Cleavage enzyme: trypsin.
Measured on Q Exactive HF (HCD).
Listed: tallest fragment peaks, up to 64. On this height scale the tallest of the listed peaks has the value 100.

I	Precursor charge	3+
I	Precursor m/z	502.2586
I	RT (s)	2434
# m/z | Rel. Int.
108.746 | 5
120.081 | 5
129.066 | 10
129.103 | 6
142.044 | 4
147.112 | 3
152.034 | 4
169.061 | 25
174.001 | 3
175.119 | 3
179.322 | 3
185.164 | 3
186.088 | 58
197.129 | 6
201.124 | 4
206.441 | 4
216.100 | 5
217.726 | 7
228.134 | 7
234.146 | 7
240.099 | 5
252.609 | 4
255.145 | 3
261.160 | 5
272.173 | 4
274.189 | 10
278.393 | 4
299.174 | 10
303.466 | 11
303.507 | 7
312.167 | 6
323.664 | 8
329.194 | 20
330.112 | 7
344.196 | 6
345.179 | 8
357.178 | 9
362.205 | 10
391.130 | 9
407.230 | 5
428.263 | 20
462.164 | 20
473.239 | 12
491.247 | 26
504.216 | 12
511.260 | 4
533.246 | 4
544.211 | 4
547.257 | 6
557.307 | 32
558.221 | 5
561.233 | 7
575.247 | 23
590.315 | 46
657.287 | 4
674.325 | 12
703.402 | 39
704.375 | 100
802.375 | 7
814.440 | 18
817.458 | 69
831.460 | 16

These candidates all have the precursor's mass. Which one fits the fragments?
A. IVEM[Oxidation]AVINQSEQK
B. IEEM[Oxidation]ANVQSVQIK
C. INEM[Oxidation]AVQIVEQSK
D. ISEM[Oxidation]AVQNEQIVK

C
Tally of matched b and y ions: 2 for A, 1 for B, 13 for C and 2 for D.

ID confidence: 90%
Matched peaks: 129.103: y1-H2O; 147.112: y1; 228.134: b2; 234.146: y2; 344.196: y3-H2O; 345.179: y3-NH3; 357.178: b3; 362.205: y3; 391.130: internal NEM[Oxidation]; 407.230: y7-H2O 2+; 462.164: internal NEM[Oxidation]A; 473.239: y4-H2O; 491.247: y4; 504.216: b4; 547.257: a5; 558.221: b5-NH3; 575.247: b5; 590.315: y5; 657.287: b6-NH3; 674.325: b6; 703.402: y6; 802.375: b7; 814.440: y7-NH3; 831.460: y7
Probable co-eluting peptide: GQIFEVGPR [z=2] - 175.119: y1; 186.088: b2; 272.173: y2; 299.174: b3; 329.194: y3; 428.263: y4; 557.307: y5; 704.375: y6; 817.458: y7